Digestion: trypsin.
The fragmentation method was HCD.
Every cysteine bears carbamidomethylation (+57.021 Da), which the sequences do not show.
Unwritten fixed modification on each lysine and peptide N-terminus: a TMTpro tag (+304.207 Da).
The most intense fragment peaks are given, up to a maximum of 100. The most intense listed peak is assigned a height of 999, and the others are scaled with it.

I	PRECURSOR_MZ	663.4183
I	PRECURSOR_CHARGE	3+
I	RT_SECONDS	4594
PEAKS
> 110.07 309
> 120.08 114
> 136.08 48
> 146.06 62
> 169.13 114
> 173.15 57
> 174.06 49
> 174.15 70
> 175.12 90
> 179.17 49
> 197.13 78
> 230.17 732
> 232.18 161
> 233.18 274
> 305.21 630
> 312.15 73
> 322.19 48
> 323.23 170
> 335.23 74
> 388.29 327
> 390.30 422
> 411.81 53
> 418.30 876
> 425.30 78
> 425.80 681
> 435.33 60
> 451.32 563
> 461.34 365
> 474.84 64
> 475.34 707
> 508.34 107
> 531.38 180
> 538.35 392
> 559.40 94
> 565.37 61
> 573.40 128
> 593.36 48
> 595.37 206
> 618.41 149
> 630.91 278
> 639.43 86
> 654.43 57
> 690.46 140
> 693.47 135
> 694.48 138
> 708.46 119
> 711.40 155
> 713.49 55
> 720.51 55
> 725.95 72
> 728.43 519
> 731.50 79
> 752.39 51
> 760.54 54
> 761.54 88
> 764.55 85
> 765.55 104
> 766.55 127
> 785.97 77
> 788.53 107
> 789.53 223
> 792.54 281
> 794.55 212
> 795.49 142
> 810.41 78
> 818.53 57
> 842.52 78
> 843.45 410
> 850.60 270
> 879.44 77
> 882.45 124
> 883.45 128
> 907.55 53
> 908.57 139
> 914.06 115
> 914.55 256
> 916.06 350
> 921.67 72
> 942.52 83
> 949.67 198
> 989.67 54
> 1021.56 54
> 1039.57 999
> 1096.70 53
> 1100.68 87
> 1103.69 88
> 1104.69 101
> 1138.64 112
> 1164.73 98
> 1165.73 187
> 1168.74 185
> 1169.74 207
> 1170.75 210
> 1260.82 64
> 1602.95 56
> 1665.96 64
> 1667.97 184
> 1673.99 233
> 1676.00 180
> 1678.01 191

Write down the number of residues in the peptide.
9 amino acid residues.

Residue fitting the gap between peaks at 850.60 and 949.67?
The gap amounts to 99.07; the matching residue is valine (V) at residue mass 99.07.

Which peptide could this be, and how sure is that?
IKVPVDW(kyn)SK
Confidence: highly likely

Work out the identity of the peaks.
451.32 y1
538.35 y2
728.43 y3
843.45 y4
942.52 y5
1039.57 y6
1138.64 y7
785.97 y8 2+
418.30 b1
850.60 b2
425.80 b2 2+
949.67 b3
475.34 b3 2+
573.40 b5 2+
1260.82 b6
630.91 b6 2+
725.95 b7 2+
711.40 y3-NH3
1021.56 y6-H2O
390.30 a1
921.67 a3
312.15 internal PVD
305.21 cleaved tag